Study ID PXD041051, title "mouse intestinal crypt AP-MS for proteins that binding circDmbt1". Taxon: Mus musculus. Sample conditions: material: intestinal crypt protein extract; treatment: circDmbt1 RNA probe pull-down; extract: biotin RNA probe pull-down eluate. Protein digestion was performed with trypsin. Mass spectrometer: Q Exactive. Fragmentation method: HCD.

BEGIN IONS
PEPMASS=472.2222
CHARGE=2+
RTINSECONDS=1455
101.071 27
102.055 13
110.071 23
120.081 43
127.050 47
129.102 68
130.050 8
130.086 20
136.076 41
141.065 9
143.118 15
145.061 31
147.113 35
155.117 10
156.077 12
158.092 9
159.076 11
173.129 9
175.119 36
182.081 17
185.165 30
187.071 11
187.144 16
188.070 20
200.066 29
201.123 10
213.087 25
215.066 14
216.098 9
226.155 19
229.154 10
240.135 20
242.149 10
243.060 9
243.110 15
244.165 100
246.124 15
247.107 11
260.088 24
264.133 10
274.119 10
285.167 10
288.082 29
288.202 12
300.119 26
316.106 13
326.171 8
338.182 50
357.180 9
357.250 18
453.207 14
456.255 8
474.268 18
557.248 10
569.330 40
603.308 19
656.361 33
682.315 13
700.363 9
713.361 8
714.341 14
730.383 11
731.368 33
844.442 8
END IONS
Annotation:
| m/z | ion |
|---|---|
| 147.113 | y1 +K |
| 244.165 | y2 +P |
| 357.250 | y3 +L |
| 569.330 | y5 +PD |
| 285.167 | y5++ |
| 656.361 | y6 +S |
| 288.082 | b2 +[Carbamidomethyl]-DD |
| 129.102 | y1-H2O |
| 130.086 | y1-NH3 |
| 226.155 | y2-H2O |
| 145.061 | a1 |
| 260.088 | a2 |
| 300.119 | internal-DSP |
| 326.171 | internal-PDL |
Call: [Carbamidomethyl]-DDSPDLPK
Estimated confidence: 70%